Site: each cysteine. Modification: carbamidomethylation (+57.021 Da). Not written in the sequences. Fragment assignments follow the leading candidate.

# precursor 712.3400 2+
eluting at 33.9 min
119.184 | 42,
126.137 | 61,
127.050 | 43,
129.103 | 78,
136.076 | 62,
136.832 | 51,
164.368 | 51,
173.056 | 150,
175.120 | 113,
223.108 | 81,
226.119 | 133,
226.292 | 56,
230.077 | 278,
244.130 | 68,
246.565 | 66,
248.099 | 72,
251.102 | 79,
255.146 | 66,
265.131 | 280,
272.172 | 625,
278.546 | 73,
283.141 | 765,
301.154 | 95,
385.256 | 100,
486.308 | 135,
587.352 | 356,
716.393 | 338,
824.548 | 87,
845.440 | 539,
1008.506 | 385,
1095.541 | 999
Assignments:
m/z 136.076: imm Y
m/z 173.056: b2
m/z 175.120: y1
m/z 223.108: internal SY-CO
m/z 226.119: internal GVS-H2O
m/z 230.077: b3
m/z 244.130: internal GVS
m/z 251.102: internal SY
m/z 255.146: y2-NH3
m/z 272.172: y2
m/z 385.256: y3
m/z 486.308: y4
m/z 587.352: y5
m/z 716.393: y6
m/z 845.440: y7
m/z 1008.506: y8
m/z 1095.541: y9
Leading candidate: GDGVSYEETTIPR [0.99]
Elemental formula: C60H94N16O24
Backbone bonds with an ion: 11 of 12

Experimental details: The sample is from Homo sapiens. Fragmentation = HCD.